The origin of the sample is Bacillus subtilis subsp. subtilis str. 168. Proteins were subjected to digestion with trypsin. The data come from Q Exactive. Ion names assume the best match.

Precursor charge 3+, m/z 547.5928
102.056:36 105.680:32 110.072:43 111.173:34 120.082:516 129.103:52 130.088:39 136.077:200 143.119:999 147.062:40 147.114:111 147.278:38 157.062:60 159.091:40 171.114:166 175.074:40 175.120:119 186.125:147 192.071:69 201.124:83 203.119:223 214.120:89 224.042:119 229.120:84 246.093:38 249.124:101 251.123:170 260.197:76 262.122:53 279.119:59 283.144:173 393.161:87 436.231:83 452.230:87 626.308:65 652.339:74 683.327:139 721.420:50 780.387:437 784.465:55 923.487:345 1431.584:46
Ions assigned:
| m/z | ion |
|---|---|
| 175.12 | y1 +R |
| 436.23 | y3 +FN |
| 626.31 | y4 +W[Trp->Kynurenin] |
| 683.33 | y5 +G |
| 780.39 | y6 +P |
| 279.12 | b2 +FM |
| 393.16 | b3 +N |
| 251.12 | a2 |
| 283.14 | internal PAN |
| 120.08 | imm. F |
| 159.09 | imm. W |
Call: FMNVSPANPGW[Trp->Kynurenin]FNR
Confidence: 90%
Modified residues: oxidation to kynurenine on W11
Molecular formula: C74H105N21O20S
Theoretical neutral mass: 1639.7565 Da
Mass error: +0.0 ppm
Backbone bonds with an ion: 7 of 13
Protein match: Transketolase (tkt, P45694)
Residues: 45-58
Species: Bacillus subtilis
Neutral mass: 1639.757 Da
Residues the ladder does not order: F1-M2, V4-N8, F12-N13